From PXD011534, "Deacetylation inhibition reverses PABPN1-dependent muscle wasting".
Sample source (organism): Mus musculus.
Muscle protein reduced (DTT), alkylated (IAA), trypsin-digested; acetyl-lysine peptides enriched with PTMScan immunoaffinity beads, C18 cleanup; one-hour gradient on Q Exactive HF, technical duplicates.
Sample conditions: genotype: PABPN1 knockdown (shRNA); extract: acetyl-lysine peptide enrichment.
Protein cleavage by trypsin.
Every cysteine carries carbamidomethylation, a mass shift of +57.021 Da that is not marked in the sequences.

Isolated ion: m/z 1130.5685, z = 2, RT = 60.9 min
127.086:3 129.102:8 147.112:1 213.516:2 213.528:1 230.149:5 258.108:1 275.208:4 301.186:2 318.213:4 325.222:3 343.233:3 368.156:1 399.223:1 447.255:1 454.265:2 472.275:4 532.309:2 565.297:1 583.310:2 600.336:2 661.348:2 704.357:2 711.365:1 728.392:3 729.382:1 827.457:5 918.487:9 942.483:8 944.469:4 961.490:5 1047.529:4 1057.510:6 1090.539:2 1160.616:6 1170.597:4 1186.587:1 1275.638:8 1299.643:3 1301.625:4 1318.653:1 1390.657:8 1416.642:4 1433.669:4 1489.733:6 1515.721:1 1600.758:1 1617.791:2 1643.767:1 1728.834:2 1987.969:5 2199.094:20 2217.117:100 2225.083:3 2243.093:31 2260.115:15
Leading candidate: TKLEQQVDDLEGSLEQEK(carb)K
Reliability: 0.85
Modified residues: carbamylation on K18
Formula: C94H158N26O38
Theoretical neutral mass: 2259.1230 Da
Precursor mass error: -0.3 ppm
Explained intensity: 34%
Cleavages seen: 14 of 18
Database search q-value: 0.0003
Precursor neutral mass: 2259.122 Da
Peak annotations:
ion	m/z
y1	147.112
y2	318.213
y3	447.255
y5	704.357
y8	961.490
y9	1090.539
y11	1318.653
y12	1433.669
b2	230.149
b3	343.233
b4	472.275
b5	600.336
b6	728.392
b7	827.457
b8	942.483
b9	1057.510
b10	1170.597
b11	1299.643
y1-H2O	129.102
y2-NH3	301.186
y8-NH3	944.469
y10-NH3	1186.587
y11-NH3	1301.625
y12-NH3	1416.642
y13-NH3	1515.721
y14-NH3	1643.767
b3-H2O	325.222
b4-H2O	454.265
b5-NH3	583.310
b6-NH3	711.365
p	2260.115